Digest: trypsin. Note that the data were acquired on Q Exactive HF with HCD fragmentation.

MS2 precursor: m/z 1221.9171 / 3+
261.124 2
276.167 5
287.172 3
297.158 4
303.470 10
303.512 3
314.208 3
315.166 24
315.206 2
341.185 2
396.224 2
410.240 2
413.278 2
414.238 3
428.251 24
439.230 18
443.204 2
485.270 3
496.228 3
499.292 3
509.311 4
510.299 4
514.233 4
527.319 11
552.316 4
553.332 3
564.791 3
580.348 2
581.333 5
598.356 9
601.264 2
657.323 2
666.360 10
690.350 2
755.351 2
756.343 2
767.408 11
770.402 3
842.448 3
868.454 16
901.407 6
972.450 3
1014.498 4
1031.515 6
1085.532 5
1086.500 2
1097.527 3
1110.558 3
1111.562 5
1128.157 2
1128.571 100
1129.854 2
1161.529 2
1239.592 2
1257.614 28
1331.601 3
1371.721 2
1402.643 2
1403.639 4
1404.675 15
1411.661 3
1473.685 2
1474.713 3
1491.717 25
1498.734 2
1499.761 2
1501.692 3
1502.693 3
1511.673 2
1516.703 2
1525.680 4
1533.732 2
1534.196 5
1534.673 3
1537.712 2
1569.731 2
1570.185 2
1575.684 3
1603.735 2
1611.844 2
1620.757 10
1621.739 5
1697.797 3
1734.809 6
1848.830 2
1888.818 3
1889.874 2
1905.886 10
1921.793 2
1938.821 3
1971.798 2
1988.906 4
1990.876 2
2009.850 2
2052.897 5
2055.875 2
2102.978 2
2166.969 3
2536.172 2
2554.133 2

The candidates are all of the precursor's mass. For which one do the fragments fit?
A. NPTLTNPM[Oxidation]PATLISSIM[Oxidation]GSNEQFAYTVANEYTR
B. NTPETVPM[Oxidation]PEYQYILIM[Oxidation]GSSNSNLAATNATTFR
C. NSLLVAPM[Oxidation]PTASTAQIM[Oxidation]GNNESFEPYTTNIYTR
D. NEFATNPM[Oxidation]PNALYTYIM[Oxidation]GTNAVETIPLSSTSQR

Which one? C, NSLLVAPM[Oxidation]PTASTAQIM[Oxidation]GNNESFEPYTTNIYTR. Match counts for b and y ions: 2 for A, 1 for B, 25 for C and 0 for D.

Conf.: 99%
Peak identities:
261.124,internal-PY
276.167,y2
287.172,a3
297.158,b3-H2O
314.208,internal-SLL
315.166,b3
410.240,b4-H2O
413.278,internal-SLLV
414.238,internal-TAQI
428.251,b4
439.230,y3
509.311,b5-H2O
510.299,b5-NH3
514.233,internal-PM[Oxidation]PTA
527.319,b5
552.316,y4
564.791,y9 2+
580.348,b6-H2O
581.333,b6-NH3
598.356,b6
601.264,internal-PM[Oxidation]PTAS
666.360,y5
690.350,internal-PYTTNI
767.408,y6
842.448,b8
868.454,y7
1014.498,y8-NH3
1031.515,y8
1110.558,y9-H2O
1128.571,y9
1239.592,y10-H2O
1257.614,y10
1402.643,y25-H2O 2+
1404.675,y11
1411.661,y25 2+
1473.685,y12-H2O
1491.717,y12
1603.735,y13-NH3
1611.844,b16
1620.757,y13
1734.809,y14
1848.830,y15
1888.818,y16-NH3
1905.886,y16
1988.906,y17-CH4SO
2052.897,y17
2536.172,b24